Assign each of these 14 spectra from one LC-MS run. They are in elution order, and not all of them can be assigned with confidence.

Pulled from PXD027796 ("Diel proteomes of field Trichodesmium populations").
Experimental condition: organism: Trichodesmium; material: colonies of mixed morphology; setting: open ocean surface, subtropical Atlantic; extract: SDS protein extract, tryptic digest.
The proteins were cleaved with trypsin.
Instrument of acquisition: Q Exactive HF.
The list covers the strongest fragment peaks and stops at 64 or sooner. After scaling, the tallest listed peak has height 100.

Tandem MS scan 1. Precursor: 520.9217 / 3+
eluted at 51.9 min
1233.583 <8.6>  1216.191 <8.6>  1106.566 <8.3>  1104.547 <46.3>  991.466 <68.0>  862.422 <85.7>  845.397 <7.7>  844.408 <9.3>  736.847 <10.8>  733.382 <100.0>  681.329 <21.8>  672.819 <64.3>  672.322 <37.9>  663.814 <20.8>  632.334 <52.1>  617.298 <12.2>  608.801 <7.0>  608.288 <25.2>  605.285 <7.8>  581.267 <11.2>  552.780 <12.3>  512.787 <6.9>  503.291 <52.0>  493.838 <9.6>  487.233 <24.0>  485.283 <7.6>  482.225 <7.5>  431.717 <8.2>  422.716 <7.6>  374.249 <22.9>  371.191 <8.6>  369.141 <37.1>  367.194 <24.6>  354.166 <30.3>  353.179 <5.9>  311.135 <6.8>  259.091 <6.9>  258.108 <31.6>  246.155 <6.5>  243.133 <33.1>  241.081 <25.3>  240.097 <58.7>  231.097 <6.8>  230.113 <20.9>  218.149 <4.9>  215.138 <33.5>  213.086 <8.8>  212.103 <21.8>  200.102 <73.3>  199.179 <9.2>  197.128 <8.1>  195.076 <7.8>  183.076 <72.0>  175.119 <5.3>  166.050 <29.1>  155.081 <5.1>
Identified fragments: y6 (733.382), y6(2+) (367.194), y7 +E (862.422), y7(2+) (431.717), y8 +E (991.466), y9 +L (1104.547), y9(2+) (552.780), y10 +E (1233.583), y10(2+) (617.298), y11(2+) +Q (681.329), b2 +AQ (200.102), y7-H2O (844.408), y7-NH3 (845.397), y7-H2O(2+) (422.716), y8-H2O(2+) (487.233), y10-H2O(2+) (608.288), y11-H2O(2+) (672.322), y11-NH3(2+) (672.819), y12-NH3(2+) (736.847), b2-NH3 (183.076), b3-NH3 (311.135), internal-EL-CO (215.138), internal-QE-CO (230.113), internal-EE-CO (231.097), internal-QE-H2O (240.097), internal-EE-H2O (241.081), internal-EL (243.133), internal-QE (258.108), internal-EE (259.091), internal-QEL-H2O (353.179), internal-QEL (371.191)
Candidate: AQQELEEAED[+14.0157]RTK (0.35); or AQQELEEAE[+14.0157]DRTK (0.30); or AQQELEEAEDR[+14.0157]TK (0.25)

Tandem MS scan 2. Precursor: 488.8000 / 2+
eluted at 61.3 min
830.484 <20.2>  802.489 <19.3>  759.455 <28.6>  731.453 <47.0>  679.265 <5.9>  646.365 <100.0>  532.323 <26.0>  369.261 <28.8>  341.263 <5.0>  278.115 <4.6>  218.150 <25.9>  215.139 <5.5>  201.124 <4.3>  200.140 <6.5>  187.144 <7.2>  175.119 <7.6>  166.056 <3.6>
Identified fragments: y2 +AK (218.150), b3 +R[+14.0157]VV (369.261), b4 +Y (532.323), b5 +N (646.365), b6 +L (759.455), b7 +A (830.484), y2-H2O (200.140), y2-NH3 (201.124), a3 (341.263), a6 (731.453), a7 (802.489), internal-YN (278.115)
Candidate: R[+14.0157]VVYNLAK (0.70); or RVIYNLAK (0.15)

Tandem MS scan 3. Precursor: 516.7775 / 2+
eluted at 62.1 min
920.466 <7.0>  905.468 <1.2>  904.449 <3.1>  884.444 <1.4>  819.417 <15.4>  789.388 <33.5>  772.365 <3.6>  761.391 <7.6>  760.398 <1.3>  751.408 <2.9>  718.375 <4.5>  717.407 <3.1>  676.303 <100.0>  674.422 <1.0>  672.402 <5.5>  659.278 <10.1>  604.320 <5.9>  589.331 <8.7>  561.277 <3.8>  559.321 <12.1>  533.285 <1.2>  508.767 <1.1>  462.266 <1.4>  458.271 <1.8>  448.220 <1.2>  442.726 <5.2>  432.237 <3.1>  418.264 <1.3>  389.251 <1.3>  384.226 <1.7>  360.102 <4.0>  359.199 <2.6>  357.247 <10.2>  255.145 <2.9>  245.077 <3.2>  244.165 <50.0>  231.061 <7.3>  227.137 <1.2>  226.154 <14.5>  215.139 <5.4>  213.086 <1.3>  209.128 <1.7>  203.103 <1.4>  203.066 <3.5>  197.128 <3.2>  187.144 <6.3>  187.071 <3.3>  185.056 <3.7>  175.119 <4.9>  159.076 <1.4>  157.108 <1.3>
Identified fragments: y2 +PK (244.165), y3 +L (357.247), b3 +RFQ (432.237), b4 +Q[+0.9840] (561.277), b5 +D (676.303), b6 +L (789.388), y2-H2O (226.154), y2-NH3 (227.137), b5-NH3 (659.278), b6-NH3 (772.365), a4 (533.285), a6 (761.391), internal-Q[+0.9840]D (245.077)
Candidate: RFQQ[+0.9840]DLPK (0.90); or RFQ[+0.9840]QDLPK (0.05)
Elemental formula: C46H73N13O14 | Stretches of unproven order: R1-Q3, P7-K8

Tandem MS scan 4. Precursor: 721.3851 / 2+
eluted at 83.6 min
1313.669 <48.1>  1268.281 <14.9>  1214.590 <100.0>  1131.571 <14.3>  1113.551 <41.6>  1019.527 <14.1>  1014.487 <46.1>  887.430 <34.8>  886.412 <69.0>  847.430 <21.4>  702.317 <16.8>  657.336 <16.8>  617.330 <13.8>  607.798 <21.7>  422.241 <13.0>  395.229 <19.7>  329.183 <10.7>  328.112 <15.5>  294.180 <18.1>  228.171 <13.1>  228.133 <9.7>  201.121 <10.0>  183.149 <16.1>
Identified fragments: y2 +FK (294.180), y3 +T (395.229), y8 (886.412), y9 +Q (1014.487), y10 +V (1113.551), y11 +T (1214.590), y11(2+) (607.798), y12 +V (1313.669), y12(2+) (657.336), b2 +KV (228.171), b8 (847.430), b11-NH3 (1131.571), internal-VT (201.121), internal-VQ (228.133), internal-TVQ (329.183)
Candidate: KVTVQPGDTVTFK and a sodium ion in place of a proton (+21.982 Da), position not fixed by the fragments (0.90)

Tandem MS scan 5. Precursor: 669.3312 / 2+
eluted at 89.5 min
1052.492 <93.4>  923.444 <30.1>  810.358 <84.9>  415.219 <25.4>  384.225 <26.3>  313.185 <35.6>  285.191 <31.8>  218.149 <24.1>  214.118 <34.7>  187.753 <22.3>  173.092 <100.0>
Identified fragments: y2 +AK (218.149), y7 (810.358), y8 +L (923.444), y9 +E (1052.492), b2 +TA (173.092), b4 +IE (415.219)
Candidate: TAIELPENTEAK and a sodium ion in place of a proton (+21.982 Da), position not fixed by the fragments (0.40)

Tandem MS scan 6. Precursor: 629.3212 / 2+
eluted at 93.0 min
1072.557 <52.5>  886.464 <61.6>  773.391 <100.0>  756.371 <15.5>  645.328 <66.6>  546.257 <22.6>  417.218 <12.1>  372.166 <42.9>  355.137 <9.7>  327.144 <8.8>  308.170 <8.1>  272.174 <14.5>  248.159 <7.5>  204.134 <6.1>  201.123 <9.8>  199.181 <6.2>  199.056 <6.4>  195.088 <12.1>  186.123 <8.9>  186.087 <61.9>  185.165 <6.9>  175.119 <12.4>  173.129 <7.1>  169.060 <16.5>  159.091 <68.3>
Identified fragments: y1 +R (175.119), y3 +NQ (417.218), y4 +Q[+0.9840] (546.257), y5 +V (645.328), y6 +Q (773.391), y7 +I (886.464), y8 +W (1072.557), b2 +GQ (186.087), b3 +W (372.166), y6-NH3 (756.371), b2-NH3 (169.060), b3-NH3 (355.137), W immonium (159.091)
Candidate: GQWIQVQ[+0.9840]NQR (0.95)
Elemental formula: C54H84N18O17 | Stretches of unproven order: G1-Q2, N8-Q9

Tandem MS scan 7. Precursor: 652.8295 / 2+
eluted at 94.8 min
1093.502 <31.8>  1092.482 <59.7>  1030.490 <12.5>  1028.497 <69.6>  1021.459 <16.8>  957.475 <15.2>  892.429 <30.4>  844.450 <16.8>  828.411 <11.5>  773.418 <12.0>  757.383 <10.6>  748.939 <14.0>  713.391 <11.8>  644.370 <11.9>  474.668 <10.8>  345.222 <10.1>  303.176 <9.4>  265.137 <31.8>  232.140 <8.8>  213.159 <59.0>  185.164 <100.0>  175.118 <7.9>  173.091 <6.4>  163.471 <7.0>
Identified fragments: -
Candidate: unidentified

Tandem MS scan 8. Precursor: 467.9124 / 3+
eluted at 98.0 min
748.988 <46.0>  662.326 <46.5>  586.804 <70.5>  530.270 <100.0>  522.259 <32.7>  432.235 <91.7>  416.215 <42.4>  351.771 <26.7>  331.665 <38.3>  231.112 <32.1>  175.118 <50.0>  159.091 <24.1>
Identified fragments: y1 +R (175.118), y3 +AW (432.235), y6(2+) +RQD (416.215), y8(2+) +LD (530.270), y9(2+) +I (586.804), W immonium (159.091)
Candidate: QTILDRQDAWR (0.85)
Elemental formula: C60H96N20O19 | Stretches of unproven order: Q1-T2, L4-D5, R6-D8, A9-W10

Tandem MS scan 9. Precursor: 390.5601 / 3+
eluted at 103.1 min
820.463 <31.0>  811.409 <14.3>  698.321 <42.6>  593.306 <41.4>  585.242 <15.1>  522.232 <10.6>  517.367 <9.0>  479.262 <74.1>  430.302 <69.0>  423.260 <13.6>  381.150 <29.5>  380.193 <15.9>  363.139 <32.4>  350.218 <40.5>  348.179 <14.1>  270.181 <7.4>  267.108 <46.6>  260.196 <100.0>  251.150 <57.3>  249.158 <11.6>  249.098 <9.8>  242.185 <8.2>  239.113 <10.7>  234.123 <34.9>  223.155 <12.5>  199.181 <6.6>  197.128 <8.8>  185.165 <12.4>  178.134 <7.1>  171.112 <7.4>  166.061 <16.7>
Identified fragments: -
Candidate: no confident match

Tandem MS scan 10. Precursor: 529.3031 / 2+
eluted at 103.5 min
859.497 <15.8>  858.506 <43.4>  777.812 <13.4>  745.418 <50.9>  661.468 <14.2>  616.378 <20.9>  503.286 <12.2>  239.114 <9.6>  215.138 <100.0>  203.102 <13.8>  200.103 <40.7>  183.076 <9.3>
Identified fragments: y4 (503.286), y5 +L (616.378), y6 +E (745.418), y7 +L (858.506), b2 +AQ (200.103), b2-NH3 (183.076), internal-LT (215.138)
Candidate: AQLELTQVR (0.85)
Elemental formula: C45H80N14O15 | Stretches of unproven order: A1-Q2, T6-R9

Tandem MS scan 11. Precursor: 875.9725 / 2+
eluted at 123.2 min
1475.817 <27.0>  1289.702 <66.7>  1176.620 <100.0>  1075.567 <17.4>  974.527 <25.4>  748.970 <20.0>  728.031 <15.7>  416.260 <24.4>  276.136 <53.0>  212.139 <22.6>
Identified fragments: y4 (416.260), y10 (974.527), y11 +T (1075.567), y12 +T (1176.620), y13 +L (1289.702), y15 +SV (1475.817), b2 +M[+15.9949]K (276.136), b2-CH4SO (212.139)
Candidate: M[+15.9949]KSVLTTTIASADLGGR[+14.0157] (0.30); or M[+15.9949]KSVLTTTIASAD[+14.0157]LGGR (0.10)

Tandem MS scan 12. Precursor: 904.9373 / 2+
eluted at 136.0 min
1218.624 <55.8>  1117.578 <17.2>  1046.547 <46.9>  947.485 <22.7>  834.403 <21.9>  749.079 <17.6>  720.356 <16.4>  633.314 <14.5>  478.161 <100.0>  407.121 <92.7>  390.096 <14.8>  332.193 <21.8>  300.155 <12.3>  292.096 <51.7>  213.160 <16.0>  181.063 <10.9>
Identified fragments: y3 +QGK (332.193), y6 +SDV (633.314), y7 +S (720.356), y8 +N (834.403), y9 +I (947.485), y10 +V (1046.547), y11 +A (1117.578), y12 +T (1218.624), b2 +M[+31.9898]Q (292.096), b3 +D (407.121), b4 +A (478.161), b3-NH3 (390.096), internal-VI (213.160), internal-DAI (300.155)
Candidate: M[+31.9898]QDAITAVINSSDVQGK (0.90)
Elemental formula: C73H125N21O30S | Stretches of unproven order: M1-Q2, S12-V14, Q15-K17

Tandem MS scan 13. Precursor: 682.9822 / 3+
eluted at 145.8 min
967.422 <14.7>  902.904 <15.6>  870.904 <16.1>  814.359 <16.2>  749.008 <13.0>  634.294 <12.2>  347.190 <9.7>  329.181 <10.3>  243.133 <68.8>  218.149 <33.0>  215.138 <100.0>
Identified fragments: -
Candidate: unassigned

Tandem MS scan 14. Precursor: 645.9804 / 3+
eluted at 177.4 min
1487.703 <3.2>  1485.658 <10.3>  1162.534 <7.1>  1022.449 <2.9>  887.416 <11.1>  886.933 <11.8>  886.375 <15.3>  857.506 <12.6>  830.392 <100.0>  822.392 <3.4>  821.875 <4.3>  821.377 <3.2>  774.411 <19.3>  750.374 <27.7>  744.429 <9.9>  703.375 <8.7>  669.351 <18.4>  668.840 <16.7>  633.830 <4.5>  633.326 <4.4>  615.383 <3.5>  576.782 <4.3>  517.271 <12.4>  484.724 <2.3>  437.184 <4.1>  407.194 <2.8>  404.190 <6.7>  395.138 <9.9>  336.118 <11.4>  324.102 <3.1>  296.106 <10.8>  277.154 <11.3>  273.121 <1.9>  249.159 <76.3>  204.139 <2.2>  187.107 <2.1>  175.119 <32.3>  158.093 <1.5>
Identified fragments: y1 +R (175.119), y3 +ND (404.190), y4 +L (517.271), y6 +SV (703.375), y7 +A (774.411), y9(2+) +GD[+21.9819] (484.724), y11(2+) +LA (576.782), y12(2+) +L (633.326), y13(2+) +A (668.840), y14(2+) +Y (750.374), y15(2+) +C[+57.0215] (830.392), y16(2+) +I (886.933), b2 +YI (277.154), b3 +C[+57.0215] (437.184), b10 (1162.534), y1-NH3 (158.093), y2-NH3 (273.121), y10-NH3 (1022.449), y15-H2O(2+) (821.377), y15-NH3(2+) (821.875), a2 (249.159), internal-SV (187.107), internal-C[+57.0215]Y-CO (296.106), internal-C[+57.0215]Y (324.102), internal-C[+57.0215]YA (395.138), y12(2+) iso1 (633.830)
Candidate: YIC[+57.0215]YALLAGDASVLNDR with a sodium ion in place of a proton (+21.982 Da) (unlocalised) (0.90)